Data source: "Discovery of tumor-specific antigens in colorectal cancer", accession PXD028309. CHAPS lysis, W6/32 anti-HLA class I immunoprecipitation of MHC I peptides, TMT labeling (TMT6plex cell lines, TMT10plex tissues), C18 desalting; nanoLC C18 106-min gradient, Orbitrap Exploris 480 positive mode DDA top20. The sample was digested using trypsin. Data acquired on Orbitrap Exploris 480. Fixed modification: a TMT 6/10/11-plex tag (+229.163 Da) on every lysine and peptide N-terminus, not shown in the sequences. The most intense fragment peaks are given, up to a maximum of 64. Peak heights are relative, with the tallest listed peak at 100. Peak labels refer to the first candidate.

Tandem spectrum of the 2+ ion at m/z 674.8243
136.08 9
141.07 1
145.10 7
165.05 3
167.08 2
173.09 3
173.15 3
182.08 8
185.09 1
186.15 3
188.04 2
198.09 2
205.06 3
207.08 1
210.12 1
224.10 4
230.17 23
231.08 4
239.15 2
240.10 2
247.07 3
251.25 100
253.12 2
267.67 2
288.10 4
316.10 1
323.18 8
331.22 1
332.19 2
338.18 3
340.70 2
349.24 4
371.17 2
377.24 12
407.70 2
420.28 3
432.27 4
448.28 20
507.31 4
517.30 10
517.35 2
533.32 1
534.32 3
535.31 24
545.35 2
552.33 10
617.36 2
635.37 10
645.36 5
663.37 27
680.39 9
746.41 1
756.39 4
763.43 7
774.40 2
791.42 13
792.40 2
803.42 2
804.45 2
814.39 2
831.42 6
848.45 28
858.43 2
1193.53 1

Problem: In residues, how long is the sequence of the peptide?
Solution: Length: 10 residues.

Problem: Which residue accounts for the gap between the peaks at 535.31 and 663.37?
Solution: Here the gap is 128.06, a match for glutamine (Q) with its residue mass of 128.06.

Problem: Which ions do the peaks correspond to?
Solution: 182.08: y1, 253.12: y2, 377.24: b1, 448.28: b2, 535.31: b3, 663.37: b4, 791.42: b5, 848.45: b6, 517.30: b3-H2O, 645.36: b4-H2O, 774.40: b5-NH3, 831.42: b6-NH3, 349.24: a1, 420.28: a2, 507.31: a3, 635.37: a4, 763.43: a5, 136.08: Y immonium, 230.17: tag ion

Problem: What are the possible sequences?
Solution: FASQQGM[Oxidation]TAY
Confidence in the match: 99%

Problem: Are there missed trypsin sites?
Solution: No.

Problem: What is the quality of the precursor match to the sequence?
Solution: That is an error of +0.6 ppm, since the calculated m/z is 674.8239.